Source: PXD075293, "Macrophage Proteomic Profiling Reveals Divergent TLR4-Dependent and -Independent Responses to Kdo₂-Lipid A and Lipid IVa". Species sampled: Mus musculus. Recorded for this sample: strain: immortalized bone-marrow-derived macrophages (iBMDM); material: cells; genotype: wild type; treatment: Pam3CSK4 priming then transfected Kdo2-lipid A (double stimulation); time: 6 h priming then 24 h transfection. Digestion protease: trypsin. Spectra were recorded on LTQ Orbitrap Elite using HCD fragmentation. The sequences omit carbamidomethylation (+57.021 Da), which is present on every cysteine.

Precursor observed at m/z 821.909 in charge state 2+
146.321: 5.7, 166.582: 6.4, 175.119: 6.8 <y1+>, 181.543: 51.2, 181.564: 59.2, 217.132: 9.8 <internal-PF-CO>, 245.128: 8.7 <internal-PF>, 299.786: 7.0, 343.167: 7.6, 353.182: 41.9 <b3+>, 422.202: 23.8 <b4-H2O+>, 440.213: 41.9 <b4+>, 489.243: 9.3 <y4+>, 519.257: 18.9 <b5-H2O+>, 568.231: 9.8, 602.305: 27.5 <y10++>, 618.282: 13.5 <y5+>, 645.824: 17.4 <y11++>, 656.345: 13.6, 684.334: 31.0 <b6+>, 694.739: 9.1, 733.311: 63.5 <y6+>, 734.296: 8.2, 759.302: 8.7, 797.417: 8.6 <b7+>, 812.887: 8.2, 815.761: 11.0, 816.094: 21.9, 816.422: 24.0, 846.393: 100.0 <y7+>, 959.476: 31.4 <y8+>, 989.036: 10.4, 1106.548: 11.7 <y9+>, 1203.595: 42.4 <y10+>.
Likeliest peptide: [Gln->pyro-Glu]-QLQSPFILDEDQAR
Probability: 99%
Share of listed intensity explained: 66%
Cleavages seen: 9 of 13
From protein: UDP-N-acetylhexosamine pyrophosphorylase-like protein 1 (Uap1l1, Q3TW96)
Location: 487-500
Organism: Mus musculus
Measured neutral mass: 1641.803 Da